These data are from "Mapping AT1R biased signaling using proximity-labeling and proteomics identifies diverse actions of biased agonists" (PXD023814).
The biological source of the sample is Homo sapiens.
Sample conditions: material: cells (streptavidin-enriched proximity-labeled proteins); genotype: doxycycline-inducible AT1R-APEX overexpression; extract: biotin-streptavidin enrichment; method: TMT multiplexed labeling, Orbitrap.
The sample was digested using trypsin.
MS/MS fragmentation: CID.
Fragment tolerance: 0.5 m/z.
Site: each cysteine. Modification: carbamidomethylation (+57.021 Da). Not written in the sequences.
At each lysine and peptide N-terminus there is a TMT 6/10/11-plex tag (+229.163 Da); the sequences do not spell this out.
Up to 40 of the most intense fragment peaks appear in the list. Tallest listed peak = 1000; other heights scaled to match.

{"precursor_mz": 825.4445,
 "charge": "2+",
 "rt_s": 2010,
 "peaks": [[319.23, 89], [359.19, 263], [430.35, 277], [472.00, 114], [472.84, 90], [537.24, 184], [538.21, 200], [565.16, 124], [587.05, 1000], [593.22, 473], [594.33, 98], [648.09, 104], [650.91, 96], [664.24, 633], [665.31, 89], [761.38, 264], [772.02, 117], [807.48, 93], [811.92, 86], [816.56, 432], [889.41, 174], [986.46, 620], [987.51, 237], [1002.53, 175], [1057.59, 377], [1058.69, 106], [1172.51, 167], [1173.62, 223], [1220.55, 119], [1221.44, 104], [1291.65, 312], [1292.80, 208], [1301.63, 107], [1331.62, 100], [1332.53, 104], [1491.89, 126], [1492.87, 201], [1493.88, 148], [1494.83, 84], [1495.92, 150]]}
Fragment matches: 664.24 is b4 | 986.46 is y9 | 593.22 is b3 | 816.56 is p-H2O(2+) | 1057.59 is y10 | 1291.65 is y12 | 430.35 is b2 | 761.38 is b5 or y7 | 359.19 is b1 | 987.51 is y9 M+1 | 1292.80 is y12 M+1 | 1002.53 is b7 | 889.41 is y8 or b6 | 565.16 is a3 | 1220.55 is y11 | 1058.69 is y10 M+1 | 1332.53 is b10 M+1 | 1221.44 is y11 M+1 | 1331.62 is b10 | 594.33 is b3 M+1 | 665.31 is b4 M+1 | 319.23 is y3
Plausible peptides:
#1 EAYAPQISLEGSR	99%
Molecular formula: C69[13C]4H117N18[15N]O24
Share of listed intensity explained: 62%
Bonds covered: 6 of 12
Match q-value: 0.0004
Protein: Granule associated Rac and RHOG effector protein 1 (GARRE1, O15063)
Residues: 433-445
Taxon: Homo sapiens
Order not fixed by the main ion series: P5-I7, S8-E10, G11-R13